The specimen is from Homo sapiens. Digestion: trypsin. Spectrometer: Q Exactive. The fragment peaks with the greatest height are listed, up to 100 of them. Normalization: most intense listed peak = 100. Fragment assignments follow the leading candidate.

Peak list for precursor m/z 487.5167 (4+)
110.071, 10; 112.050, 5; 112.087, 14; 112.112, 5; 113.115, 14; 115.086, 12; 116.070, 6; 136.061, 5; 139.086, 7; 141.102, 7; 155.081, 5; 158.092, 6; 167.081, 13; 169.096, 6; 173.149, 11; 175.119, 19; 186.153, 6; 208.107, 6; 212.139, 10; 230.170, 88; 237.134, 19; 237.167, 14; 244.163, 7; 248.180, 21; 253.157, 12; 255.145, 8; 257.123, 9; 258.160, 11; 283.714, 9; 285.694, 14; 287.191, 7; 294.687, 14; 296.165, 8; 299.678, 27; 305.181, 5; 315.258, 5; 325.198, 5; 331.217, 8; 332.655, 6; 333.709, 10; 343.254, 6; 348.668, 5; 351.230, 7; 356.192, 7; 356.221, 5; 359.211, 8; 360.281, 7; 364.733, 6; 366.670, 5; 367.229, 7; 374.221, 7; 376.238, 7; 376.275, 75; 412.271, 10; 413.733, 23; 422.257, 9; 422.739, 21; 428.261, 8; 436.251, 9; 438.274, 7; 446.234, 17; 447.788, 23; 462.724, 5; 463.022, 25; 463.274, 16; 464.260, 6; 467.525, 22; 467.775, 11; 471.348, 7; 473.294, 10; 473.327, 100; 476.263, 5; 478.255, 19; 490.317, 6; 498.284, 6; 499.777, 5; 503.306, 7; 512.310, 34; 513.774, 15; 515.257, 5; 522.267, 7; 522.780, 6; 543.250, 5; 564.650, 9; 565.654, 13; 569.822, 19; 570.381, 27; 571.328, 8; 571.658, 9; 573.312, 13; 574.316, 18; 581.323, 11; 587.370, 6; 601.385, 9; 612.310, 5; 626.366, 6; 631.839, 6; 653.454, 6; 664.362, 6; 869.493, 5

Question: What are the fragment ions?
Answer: y1 +K[TMT6plex] = 376.275, y2 +P = 473.327, y2^2 = 237.167, y3 +P = 570.381, y3^2 = 285.694, y5^2 +PR = 412.271, y6^2 +A = 447.788, y7^2 +E = 512.310, y8^2 +D = 569.822, y9^2 +L = 626.366, y10^3 +T[Phospho] = 478.255, b1 +[TMT6plex]-E = 359.211, b2^2 +R = 258.160, b3^2 +T[Phospho] = 348.668, b5^2 +LD = 462.724, y7-H2O^2 = 503.306, b2-NH3 = 498.284, b3-H3PO4^2 = 299.678, b4-H3PO4^2 = 356.221, b5-H3PO4^2 = 413.733, b7-H3PO4^2 = 513.774, a1 = 331.217, precursor-H3PO4^4 = 463.022, int(APR) = 325.198, immonium R-NH3 = 112.087, intact tag = 230.170, precursor-H3PO4^4 iso1 = 463.274

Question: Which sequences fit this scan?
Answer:
1. [TMT6plex]-ERT[Phospho]LDEAPRPPK[TMT6plex] (high)

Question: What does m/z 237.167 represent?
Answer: Identity of m/z 237.167: y2^2 - the last 2 residues (PK), charge 2+.

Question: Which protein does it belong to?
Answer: Misshapen-like kinase 1 (MINK1, Q8N4C8), residues 807 to 818.